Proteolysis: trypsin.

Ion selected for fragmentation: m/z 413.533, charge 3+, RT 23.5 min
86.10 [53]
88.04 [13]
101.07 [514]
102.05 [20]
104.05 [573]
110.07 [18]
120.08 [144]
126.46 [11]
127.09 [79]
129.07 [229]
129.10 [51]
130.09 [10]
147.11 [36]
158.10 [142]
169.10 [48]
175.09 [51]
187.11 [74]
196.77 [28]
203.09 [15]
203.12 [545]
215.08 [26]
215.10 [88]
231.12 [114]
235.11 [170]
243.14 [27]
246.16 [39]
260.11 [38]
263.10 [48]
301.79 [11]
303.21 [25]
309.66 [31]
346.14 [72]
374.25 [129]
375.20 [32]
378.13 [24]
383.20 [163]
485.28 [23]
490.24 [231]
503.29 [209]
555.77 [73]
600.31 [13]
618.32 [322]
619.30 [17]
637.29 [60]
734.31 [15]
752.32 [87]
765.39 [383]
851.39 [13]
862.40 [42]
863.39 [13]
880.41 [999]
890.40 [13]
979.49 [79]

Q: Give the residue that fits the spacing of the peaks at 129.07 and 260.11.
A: The residue mass of methionine (M) is 131.04, which matches the gap of 131.04.

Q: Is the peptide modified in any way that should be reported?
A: No, there is none to report.

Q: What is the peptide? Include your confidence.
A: GAMVDFDEARK
Match probability: 99%

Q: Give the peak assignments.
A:
88.04  immonium D
101.07  a2
102.05  immonium E
104.05  immonium M
120.08  immonium F
129.07  b2
129.10  y1-H2O
130.09  y1-NH3
147.11  y1
175.09  int(AM-CO)
187.11  int(VD-CO)
203.09  int(AM)
203.12  int(MV-CO)
215.10  int(VD)
231.12  int(MV)
235.11  int(DF-CO)
243.14  y4-H2O^2
260.11  b3
263.10  int(DF)
303.21  y2
309.66  y5^2
346.14  int(MVD)
374.25  y3
378.13  int(DFD)
383.20  y6^2
485.28  y4-H2O
490.24  y8^2
503.29  y4
555.77  y9^2
600.31  y5-H2O
618.32  y5
765.39  y6
862.40  y7-H2O
863.39  y7-NH3
880.41  y7
979.49  y8

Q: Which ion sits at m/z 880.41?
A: Peak at m/z 880.41, assigned y7: the last 7 residues (DFDEARK), charge 1+.